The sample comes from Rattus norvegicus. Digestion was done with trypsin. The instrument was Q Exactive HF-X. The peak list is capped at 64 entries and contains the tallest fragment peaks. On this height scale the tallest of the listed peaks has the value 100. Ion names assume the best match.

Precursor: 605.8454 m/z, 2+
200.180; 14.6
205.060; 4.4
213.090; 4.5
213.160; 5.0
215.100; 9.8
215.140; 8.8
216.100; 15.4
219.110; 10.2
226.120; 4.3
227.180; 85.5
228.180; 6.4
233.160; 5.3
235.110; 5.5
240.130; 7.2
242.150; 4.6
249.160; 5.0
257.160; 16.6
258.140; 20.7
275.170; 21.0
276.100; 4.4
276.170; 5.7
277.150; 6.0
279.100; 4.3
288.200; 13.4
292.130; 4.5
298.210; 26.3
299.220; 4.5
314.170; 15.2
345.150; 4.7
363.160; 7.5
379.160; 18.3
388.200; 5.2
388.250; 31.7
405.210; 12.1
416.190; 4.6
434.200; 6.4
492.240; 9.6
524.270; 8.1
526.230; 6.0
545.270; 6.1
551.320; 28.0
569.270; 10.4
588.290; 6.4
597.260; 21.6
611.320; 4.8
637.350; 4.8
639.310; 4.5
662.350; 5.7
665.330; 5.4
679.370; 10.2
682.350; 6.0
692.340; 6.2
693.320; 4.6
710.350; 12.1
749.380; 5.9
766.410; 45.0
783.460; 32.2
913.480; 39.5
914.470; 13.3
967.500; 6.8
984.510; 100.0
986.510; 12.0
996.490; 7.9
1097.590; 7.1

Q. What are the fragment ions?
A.
984.510	y(8)
766.410	y(6)
913.480	y(7)
388.250	y(3)
551.320	y(4)
298.210	b(3)
275.170	y(2)
258.140	y(2)-NH3
379.160	int. SQY
257.160	y(2)-H2O
405.210	int. QYL
219.110	int. AF
679.370	y(5)
492.240	int. SQYL
1097.590	y(9)
967.500	y(8)-NH3
434.200	int. AFSQ
526.230	int. FSQY
749.380	y(6)-NH3
662.350	y(5)-NH3
242.150	int. LQ
292.130	int. QY

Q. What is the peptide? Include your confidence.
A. LIAFSQYLQK
Confidence in the match: 0.99

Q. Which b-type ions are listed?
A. b3.

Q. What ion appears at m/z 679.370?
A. What appears at m/z 679.370 is y(5), namely the last 5 residues (QYLQK), charge 1+.

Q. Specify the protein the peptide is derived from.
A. Albumin (Alb, P02770), residues 48 to 57.

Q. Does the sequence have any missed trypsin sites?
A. No missed cleavages.